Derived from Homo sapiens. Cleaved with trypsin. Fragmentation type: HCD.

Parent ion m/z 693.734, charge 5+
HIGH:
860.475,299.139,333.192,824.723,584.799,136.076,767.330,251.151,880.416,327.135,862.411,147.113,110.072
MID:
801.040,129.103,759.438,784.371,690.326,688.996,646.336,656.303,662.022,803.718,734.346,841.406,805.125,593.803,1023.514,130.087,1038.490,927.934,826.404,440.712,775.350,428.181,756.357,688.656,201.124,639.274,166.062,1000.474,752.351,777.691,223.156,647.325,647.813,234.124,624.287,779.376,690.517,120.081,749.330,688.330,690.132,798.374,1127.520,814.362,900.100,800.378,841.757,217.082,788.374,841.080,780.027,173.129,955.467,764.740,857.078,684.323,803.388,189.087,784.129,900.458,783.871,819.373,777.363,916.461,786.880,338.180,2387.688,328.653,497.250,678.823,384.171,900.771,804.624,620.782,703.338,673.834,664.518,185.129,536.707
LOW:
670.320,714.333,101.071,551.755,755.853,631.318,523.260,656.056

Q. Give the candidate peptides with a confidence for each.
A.
  LHSEGDQLLAAEHPGRNSIEAHM[Oxidation]EAVHADWK (near certain)

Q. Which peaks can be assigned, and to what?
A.
m/z 147.113: y1
m/z 333.192: y2
m/z 656.303: y5
m/z 826.404: y7
m/z 955.467: y8
m/z 551.755: y9^2+
m/z 688.656: y18^3+
m/z 734.346: y19^3+
m/z 777.363: y20^3+
m/z 801.040: y21^3+
m/z 824.723: y22^3+
m/z 862.411: y23^3+
m/z 900.100: y24^3+
m/z 251.151: b2
m/z 338.180: b3
m/z 639.274: b6
m/z 767.330: b7
m/z 384.171: b7^2+
m/z 880.416: b8
m/z 440.712: b8^2+
m/z 497.250: b9^2+
m/z 788.374: b22^3+
m/z 129.103: y1-H2O
m/z 130.087: y1-NH3
m/z 749.330: b7-H2O
m/z 624.287: b12-NH3^2+
m/z 223.156: a2
m/z 690.132: p-H2O^5+
m/z 690.326: p-NH3^5+
m/z 101.071: immonium Q
m/z 110.072: immonium H
m/z 688.996: y18^3+ iso1
m/z 777.691: y20^3+ iso1

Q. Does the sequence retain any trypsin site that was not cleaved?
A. Yes, 1: after R16.

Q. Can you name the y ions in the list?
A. y1, y2, y5, y7, y8, y9, y18, y19, y20, y21, y22, y23 and y24.

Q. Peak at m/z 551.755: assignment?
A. The peak at m/z 551.755 belongs to y9^2+, i.e. the last 9 residues (MEAVHADWK), charge 2+.

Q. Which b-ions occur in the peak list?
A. b2, b3, b6, b7, b8, b9 and b22.